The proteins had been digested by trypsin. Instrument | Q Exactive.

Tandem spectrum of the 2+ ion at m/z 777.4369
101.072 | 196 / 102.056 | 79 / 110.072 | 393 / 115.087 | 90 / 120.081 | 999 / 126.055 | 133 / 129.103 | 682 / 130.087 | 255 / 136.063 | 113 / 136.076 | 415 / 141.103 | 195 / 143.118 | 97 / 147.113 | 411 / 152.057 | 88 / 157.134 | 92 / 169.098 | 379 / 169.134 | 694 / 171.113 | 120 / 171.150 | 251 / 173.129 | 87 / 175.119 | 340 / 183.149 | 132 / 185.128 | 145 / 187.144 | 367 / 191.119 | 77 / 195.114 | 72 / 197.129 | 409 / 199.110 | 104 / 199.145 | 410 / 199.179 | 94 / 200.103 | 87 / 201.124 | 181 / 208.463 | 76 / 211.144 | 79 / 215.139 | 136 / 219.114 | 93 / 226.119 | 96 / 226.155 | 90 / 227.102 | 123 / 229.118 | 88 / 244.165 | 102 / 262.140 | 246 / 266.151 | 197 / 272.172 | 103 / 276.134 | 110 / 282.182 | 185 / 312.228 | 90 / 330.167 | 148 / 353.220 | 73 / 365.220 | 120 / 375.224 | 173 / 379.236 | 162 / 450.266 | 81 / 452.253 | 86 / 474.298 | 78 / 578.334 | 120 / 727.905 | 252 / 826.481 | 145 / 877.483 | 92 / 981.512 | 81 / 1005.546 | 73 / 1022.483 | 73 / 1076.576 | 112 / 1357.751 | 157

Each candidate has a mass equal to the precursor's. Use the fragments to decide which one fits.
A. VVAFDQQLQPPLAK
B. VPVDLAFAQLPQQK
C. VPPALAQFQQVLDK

VPPALAQFQQVLDK, choice C. Count the b and y ions that match: 3 for A, 4 for B and 11 for C.

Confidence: very strong, 99%
Marked peaks: imm Q = 101.072, imm F = 120.081, y1-H2O = 129.103, y1-NH3 = 130.087, y1 = 147.113, a2 = 169.134, b2 = 197.129, y2 = 262.140, internal PPA = 266.151, internal PAL = 282.182, internal PALA = 353.220, b4 = 365.220, y3 = 375.224, internal PPAL = 379.236, y4 = 474.298, internal PPALAQ = 578.334, y13²⁺ = 727.905, y7 = 877.483, y8 = 1005.546, y9 = 1076.576, y12 = 1357.751